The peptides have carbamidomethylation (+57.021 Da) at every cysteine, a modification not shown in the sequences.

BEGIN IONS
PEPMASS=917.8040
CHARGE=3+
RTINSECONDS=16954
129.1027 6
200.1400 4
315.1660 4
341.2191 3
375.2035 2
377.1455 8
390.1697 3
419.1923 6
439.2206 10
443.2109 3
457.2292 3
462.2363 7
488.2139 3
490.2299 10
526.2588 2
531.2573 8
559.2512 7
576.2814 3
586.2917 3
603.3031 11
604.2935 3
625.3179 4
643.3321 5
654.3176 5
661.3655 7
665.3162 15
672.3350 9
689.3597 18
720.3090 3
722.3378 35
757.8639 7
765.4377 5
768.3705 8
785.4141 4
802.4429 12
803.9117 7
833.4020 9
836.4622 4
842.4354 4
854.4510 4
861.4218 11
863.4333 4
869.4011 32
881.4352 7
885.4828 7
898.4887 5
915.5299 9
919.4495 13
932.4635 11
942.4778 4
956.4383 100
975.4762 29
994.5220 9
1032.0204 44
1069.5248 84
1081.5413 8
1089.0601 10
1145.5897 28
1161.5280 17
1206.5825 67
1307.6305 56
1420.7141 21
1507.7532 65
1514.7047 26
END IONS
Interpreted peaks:
ion	m/z
y3	439.2206
y5	665.3162
y6	722.3378
y7	869.4011
y8	956.4383
y9	1069.5248
y10	1206.5825
y11	1307.6305
y11 2+	654.3176
y12	1420.7141
y13	1507.7532
y14 2+	803.9117
y15 2+	861.4218
y17 2+	975.4762
y18 2+	1032.0204
b2	200.1400
b3	315.1660
b4	462.2363
b5	576.2814
b6	689.3597
b7	802.4429
b8	915.5299
b10	1145.5897
b16 2+	898.4887
y1-H2O	129.1027
y9-H2O 2+	526.2588
b5-NH3	559.2512
b6-NH3	672.3350
b7-NH3	785.4141
a6	661.3655
int NIL	341.2191
int FNI	375.2035
int DFN	377.1455
int PEY	390.1697
int LLDD	457.2292
int DFNI	490.2299
Proposed peptide: AKDFNILLDDVSLTHLSFGPEYEK
Match probability: 0.99
Mods: none | Molecular formula: C126H191N29O40 | Calculated mass: 2750.3803 Da | Error: +3.6 ppm | Backbone bonds with an ion: 19 of 23 | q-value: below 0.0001 | From protein: Prohibitin (BN1205_022550, B9PGD2) | Taxon: Toxoplasma gondii | Measured neutral mass: 2750.390 Da

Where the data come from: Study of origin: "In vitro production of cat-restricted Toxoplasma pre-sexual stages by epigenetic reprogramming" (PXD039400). The study covers Homo sapiens and Toxoplasma gondii RH. The sample: strain: RH AP2XII-1 mAID / AP2XI-2 mAID; material: infected human foreskin fibroblast cells; genotype: AP2XII-1 and AP2XI-2 conditional double knockdown (auxin-inducible degron); treatment: indole-3-acetic acid (AP2 depletion); time: 48 h; medium: DMEM with 10% fetal bovine serum. The proteins were cleaved with trypsin. The instrument was Q Exactive HF.